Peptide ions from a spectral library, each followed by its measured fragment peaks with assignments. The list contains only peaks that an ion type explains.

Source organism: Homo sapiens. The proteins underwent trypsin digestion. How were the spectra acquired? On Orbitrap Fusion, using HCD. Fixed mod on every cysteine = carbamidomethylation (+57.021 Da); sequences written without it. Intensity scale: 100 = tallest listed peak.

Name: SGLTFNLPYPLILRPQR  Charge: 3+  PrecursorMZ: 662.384
120.08   12.4 "F immonium";
136.08   11.1 "Y immonium";
175.12   8.2 "y1";
187.14   17.4 "int LT-28";
197.13   3.0 "int LT-18";
200.14   6.1 "int NL-28";
215.14   7.0 "int LT";
228.13   3.9 "int NL";
233.13   7.4 "int PY-28";
254.15   3.8 "int GLT-18";
258.14   9.5 "b3";
261.12   4.4 "int PY";
262.12   8.7 "int FN";
272.16   3.2 "int GLT";
341.18   8.4 "b4-18";
359.19   5.8 "b4";
363.16   3.7 "int TFN";
400.23   3.8 "y3";
496.82   15.2 "y8^2+";
578.36   3.9 "y9^2+";
618.37   3.6 "y10-17^2+";
626.88   100.0 "y10^2+";
683.42   27.9 "y11^2+";
731.93   3.7 "y12-17^2+";
733.38   3.1 "b7";
740.44   54.3 "y12^2+";
765.47   3.2 "y6-17";
805.46   3.5 "y13-17^2+";
813.98   41.3 "y13^2+";
855.99   3.9 "y14-17^2+";
856.49   6.0 "y14-17^2+ iso1";
864.50   32.0 "y14^2+";
865.00   41.1 "y14^2+ iso1";
975.61   11.2 "y8-17";
992.64   9.8 "y8";
1138.67   3.3 "y9-17";
1235.72   6.7 "y10-17";
1252.75   6.2 "y10"
Confidence in the match: confident, 99%

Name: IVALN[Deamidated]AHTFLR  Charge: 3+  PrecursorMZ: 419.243
120.08   3.8 "F immonium";
143.12   12.7 "int VA-28";
157.13   43.4 "int AL-28";
158.09   3.9 "y1-17";
171.11   11.1 "int VA";
175.12   32.0 "y1";
185.13   7.9 "int AL";
185.16   66.7 "a2";
209.10   9.3 "int AH";
213.16   12.8 "b2";
229.12   4.6 "int LN[Deamidated]";
239.11   7.2 "int HT";
271.18   8.2 "y2-17";
288.20   35.8 "y2";
310.15   3.9 "int AHT";
324.13   7.7 "int N[Deamidated]AH";
328.19   22.2 "y5-18^2+";
337.19   29.7 "y5^2+";
363.70   10.3 "y6-18^2+";
372.71   12.2 "y6^2+";
421.22   10.0 "y7-18^2+";
430.22   24.9 "y7^2+";
435.27   19.3 "y3";
477.76   4.3 "y8-18^2+";
486.77   7.3 "y8^2+";
518.31   5.6 "y4-18";
519.30   4.4 "y4-17";
522.29   4.0 "y9^2+";
536.32   69.1 "y4";
655.37   8.4 "y5-18";
673.38   39.7 "y5";
727.39   4.2 "y6-17";
744.42   51.7 "y6";
841.43   7.8 "y7-18";
842.42   15.7 "y7-17";
859.44   100.0 "y7";
972.53   10.7 "y8"
Confidence in the match: confident, 99%

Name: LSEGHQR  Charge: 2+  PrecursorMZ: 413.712
158.09   13.0 "y1-17";
173.13   18.1 "a2";
175.12   64.2 "y1";
201.12   8.7 "b2";
249.13   13.2 "y4^2+";
286.15   18.6 "y2-17";
303.18   29.9 "y2";
330.16   9.3 "b3";
357.17   8.8 "y6^2+";
411.16   7.7 "int SEGH";
440.24   12.9 "y3";
480.23   7.8 "y4-17";
497.26   77.2 "y4";
608.29   8.8 "y5-18";
609.28   7.1 "y5-17";
626.30   46.5 "y5";
695.32   9.1 "y6-18";
696.30   13.4 "y6-17";
713.33   100.0 "y6"
Confidence in the match: confident, 99%

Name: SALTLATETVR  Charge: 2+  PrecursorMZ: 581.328
131.08   15.4 "a2";
159.08   17.0 "b2";
173.13   4.4 "int TV-28";
175.12   15.5 "y1";
187.14   11.1 "int LT-28";
197.13   8.1 "int LT-18";
201.12   4.8 "int TV";
215.14   13.5 "int LT";
268.17   4.8 "int ALT-18";
272.16   10.6 "b3";
286.18   4.0 "int ALT";
355.20   19.9 "b4-18";
373.21   9.7 "b4";
375.24   8.7 "y3";
468.28   5.9 "b5-18";
493.28   3.9 "y9-18^2+";
504.28   8.0 "y4";
605.33   38.7 "y5";
658.35   15.1 "y6-18";
676.36   100.0 "y6";
789.45   68.2 "y7";
872.48   5.5 "y8-18";
890.49   86.8 "y8";
985.58   3.7 "y9-18";
1003.59   14.4 "y9"
Confidence in the match: confident, 99%

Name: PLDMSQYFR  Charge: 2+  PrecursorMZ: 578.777
120.08   6.9 "F immonium";
136.08   8.8 "Y immonium";
158.09   2.2 "y1-17";
175.12   11.4 "y1";
183.15   46.2 "a2";
201.12   2.7 "int LD-28";
211.14   10.8 "b2";
216.10   2.3 "int SQ";
229.12   1.7 "int LD";
247.07   1.7 "int DM";
305.16   3.5 "y2-17";
322.19   2.6 "y2";
326.17   22.1 "b3";
379.16   2.2 "int SQY";
468.22   4.2 "y3-17";
485.25   5.2 "y3";
613.31   5.3 "y4";
683.32   2.0 "y5-17";
700.34   25.8 "y5";
813.37   2.7 "y6-18";
831.38   45.1 "y6";
929.38   4.0 "y7-17";
946.41   100.0 "y7";
1041.48   2.5 "y8-18";
1059.49   51.4 "y8"
Confidence in the match: confident, 99%

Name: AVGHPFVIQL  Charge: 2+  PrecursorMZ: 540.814
120.08   22.2 "F immonium";
132.10   13.2 "y1";
143.12   6.6 "a2";
185.16   4.9 "int VI-28";
213.16   2.9 "int VI";
217.13   6.6 "int PF-28";
228.13   3.2 "b3";
242.15   43.9 "y2-18";
243.13   25.4 "y2-17";
245.13   8.0 "int PF";
260.16   7.7 "y2";
337.20   18.6 "a4";
344.20   13.1 "int PFV";
365.19   38.1 "b4";
457.28   6.6 "int PFVI";
462.24   3.2 "b5";
581.32   8.3 "a6";
609.32   25.7 "b6";
680.39   30.5 "a7";
708.38   100.0 "b7";
793.47   11.5 "a8";
803.47   3.7 "b8-18";
821.47   35.8 "b8";
949.52   5.7 "b9"
Confidence in the match: confident, 99%